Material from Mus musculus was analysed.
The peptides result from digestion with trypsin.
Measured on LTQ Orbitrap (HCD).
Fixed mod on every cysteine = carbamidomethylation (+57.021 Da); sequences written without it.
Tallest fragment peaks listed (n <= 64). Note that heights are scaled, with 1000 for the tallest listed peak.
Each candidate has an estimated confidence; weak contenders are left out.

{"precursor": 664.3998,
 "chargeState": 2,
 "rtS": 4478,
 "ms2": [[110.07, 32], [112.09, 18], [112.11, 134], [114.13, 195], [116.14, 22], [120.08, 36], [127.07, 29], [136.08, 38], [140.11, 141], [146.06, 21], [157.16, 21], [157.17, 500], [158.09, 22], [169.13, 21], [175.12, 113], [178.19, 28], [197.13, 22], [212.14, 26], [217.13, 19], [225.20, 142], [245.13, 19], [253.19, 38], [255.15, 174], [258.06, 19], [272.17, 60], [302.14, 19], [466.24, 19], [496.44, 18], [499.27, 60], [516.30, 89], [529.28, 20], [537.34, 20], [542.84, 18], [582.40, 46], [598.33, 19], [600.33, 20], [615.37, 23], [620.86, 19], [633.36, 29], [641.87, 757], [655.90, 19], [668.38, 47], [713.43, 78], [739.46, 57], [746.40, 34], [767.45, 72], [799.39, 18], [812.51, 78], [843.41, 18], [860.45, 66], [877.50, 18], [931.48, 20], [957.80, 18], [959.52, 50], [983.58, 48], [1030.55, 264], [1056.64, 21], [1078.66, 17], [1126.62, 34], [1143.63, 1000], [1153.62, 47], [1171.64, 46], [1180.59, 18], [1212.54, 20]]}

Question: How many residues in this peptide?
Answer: 11 residues.

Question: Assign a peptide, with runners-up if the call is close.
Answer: [Dimethyl]-K[Dimethyl]LAVNMVPFPR (high)

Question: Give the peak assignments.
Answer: 112.09 -> imm R-NH3, 120.08 -> imm F, 157.17 -> a1, 158.09 -> y1-NH3, 169.13 -> VP-CO internal, 175.12 -> y1, 197.13 -> VP internal, 217.13 -> PF-CO internal, 245.13 -> PF internal, 255.15 -> y2-NH3, 272.17 -> y2, 499.27 -> y4-NH3, 516.30 -> y4, 582.40 -> b5, 598.33 -> y5-NH3, 615.37 -> y5, 713.43 -> b6, 746.40 -> y6, 812.51 -> b7, 843.41 -> y7-NH3, 860.45 -> y7, 959.52 -> y8, 1030.55 -> y9, 1056.64 -> b9, 1126.62 -> y10-NH3, 1143.63 -> y10

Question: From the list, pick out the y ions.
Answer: y1, y2, y4, y5, y6, y7, y8, y9 and y10.